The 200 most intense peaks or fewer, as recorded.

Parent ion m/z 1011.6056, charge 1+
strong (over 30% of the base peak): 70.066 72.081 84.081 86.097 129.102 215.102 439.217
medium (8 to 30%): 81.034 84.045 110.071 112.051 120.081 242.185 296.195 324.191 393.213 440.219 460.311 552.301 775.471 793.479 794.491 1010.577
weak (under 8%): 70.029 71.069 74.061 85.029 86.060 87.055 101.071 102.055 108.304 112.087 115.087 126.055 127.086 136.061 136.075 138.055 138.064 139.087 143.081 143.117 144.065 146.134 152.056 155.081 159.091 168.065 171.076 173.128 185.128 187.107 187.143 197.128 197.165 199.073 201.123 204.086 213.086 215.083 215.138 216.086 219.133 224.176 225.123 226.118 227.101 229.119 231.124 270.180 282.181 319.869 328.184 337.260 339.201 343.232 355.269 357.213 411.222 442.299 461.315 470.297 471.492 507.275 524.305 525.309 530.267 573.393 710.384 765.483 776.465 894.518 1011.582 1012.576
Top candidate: [-17.0265]-QLVDLKLTV (high)
Error: -2.8 ppm | Matched intensity: 57% | Backbone bonds with an ion: 6 of 8 | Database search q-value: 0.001 | Protein match: Microtubule-associated protein RP/EB family member 3 (MAPRE3, Q9UPY8) | Position in protein: 208-216 | Taxon: Homo sapiens | Observed mass: 1010.598 Da | Order not shown by the fragments: Q1-L2, K6-L7
Fragment ions:
- 219.133: y2
- 460.311: y4
- 573.393: y5
- 225.123: b2
- 324.191: b3
- 439.217: b4
- 552.301: b5
- 793.479: b7
- 894.518: b8
- 201.123: y2-H2O
- 442.299: y4-H2O
- 775.471: b7-H2O
- 84.045: a1
- 197.128: a2
- 296.195: a3
- 411.222: a4
- 524.305: a5
- 765.483: a7
- 187.107: internal VD-CO
- 187.143: internal LT-CO
- 215.102: internal VD
- 215.138: internal LT
- 229.119: internal DL
- 242.185: internal LK
- 328.184: internal LVD
- 343.232: internal KLT
- 355.269: internal LKL
- 357.213: internal DLK
- 470.297: internal DLKL
- 72.081: immonium V
- 74.061: immonium T
- 84.081: immonium K-NH3
- 86.097: immonium L/I
- 101.071: immonium Q
- 440.219: b4 isotope
- 461.315: y4 isotope
- 525.309: a5 isotope

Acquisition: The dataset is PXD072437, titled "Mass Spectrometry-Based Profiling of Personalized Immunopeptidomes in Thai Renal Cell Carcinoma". The sample was taken from Homo sapiens. Sample details: material: kidney tumour tissue; clinical group: renal cell carcinoma; extract: HLA class I immunopeptides (W6/32 immunoprecipitation); fraction: 6. No enzymatic digestion preceded the measurement of these peptides. Mass spectrometer used: Q Exactive HF.